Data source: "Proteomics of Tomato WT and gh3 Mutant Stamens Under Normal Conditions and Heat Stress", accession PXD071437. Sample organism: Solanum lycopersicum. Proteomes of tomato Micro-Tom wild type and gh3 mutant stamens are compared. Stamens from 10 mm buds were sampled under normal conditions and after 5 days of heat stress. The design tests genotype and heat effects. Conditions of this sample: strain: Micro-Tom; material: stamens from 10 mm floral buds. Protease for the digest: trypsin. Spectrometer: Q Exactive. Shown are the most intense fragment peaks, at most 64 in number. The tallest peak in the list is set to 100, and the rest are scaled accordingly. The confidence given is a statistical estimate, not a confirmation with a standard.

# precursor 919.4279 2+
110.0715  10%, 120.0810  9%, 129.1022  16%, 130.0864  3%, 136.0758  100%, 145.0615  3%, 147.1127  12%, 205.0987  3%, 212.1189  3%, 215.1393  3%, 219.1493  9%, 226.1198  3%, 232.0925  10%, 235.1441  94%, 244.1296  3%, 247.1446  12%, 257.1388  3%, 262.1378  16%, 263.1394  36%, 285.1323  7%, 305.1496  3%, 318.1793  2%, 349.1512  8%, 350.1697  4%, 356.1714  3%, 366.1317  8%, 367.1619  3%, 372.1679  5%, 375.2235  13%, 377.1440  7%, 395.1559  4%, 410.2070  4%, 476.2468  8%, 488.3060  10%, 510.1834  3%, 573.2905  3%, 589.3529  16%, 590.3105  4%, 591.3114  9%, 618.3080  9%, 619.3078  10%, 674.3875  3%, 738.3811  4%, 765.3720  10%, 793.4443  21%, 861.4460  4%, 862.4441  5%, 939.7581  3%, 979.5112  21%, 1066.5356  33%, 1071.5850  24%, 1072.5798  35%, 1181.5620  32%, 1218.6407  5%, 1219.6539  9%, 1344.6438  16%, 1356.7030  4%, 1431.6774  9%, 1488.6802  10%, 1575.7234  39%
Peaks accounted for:
147.11: y1
262.14: y2
375.22: y3
488.31: y4
589.35: y5
793.44: y7
979.51: y9
1066.54: y10
1181.56: y11
1344.64: y12
1431.68: y13
1488.68: y14
1575.72: y15
263.14: b2
350.17: b3
129.10: y1-H2O
130.09: y1-NH3
244.13: y2-H2O
235.14: a2
145.06: internal-SG
205.10: internal-GF
215.14: internal-TL
232.09: internal-SGS
366.13: internal-SYD
395.16: internal-SGSY
120.08: F immonium
136.08: Y immonium
Peptide call: YVSGSYDSGEGFTLLDK
Reliability: 0.99
Alternatives: -
Modifications: none
Cleavages seen: 13 of 16
Protein: Glucose-6-phosphate 1-dehydrogenase (A0A3Q7FC02)
Protein positions: 106-122
Observed mass: 1836.841 Da
Residues whose order the peaks leave open: Y1-V2, G9-E10, G11-F12